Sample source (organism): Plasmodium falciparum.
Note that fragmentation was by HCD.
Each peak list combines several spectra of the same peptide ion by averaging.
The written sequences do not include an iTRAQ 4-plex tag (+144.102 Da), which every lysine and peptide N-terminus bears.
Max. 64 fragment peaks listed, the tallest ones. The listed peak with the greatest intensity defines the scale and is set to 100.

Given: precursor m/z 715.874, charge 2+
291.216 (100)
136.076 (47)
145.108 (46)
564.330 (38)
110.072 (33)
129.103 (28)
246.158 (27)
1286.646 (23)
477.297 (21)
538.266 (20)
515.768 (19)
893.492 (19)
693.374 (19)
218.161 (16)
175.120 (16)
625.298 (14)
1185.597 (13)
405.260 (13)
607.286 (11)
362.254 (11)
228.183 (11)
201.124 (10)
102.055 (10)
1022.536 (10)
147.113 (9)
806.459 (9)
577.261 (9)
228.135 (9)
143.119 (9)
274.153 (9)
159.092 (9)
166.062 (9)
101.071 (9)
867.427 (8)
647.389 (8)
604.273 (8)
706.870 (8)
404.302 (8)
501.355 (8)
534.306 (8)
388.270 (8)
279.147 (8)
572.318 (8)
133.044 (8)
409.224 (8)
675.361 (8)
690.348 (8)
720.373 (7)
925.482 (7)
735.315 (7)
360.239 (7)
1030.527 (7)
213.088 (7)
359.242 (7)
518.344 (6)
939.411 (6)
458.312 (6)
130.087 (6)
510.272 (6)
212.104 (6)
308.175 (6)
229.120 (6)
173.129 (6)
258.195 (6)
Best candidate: TYESLESWK
Confidence in the match: confident
Elemental formula: C60[13C]6H99N13[15N]2O20 | Calculated monoisotopic mass: 1429.7333 Da | Matched intensity: 56% | Backbone bonds with an ion: 8 of 8 | Stretches of unproven order: none
Ions assigned: 102.055 is imm. E, 136.076 is imm. Y, 145.108 is cleaved tag, 159.092 is imm. W, 173.129 is internal-SL-CO, 201.124 is internal-SL, 218.161 is a1, 246.158 is b1, 291.216 is y1, 409.224 is b2, 477.297 is y2, 510.272 is a3, 538.266 is b3, 564.330 is y3, 607.286 is b4-H2O, 625.298 is b4, 675.361 is y4-H2O, 693.374 is y4, 706.870 is p-H2O^2, 720.373 is b5-H2O, 806.459 is y5, 867.427 is b6, 893.492 is y6, 1022.536 is y7, 1185.597 is y8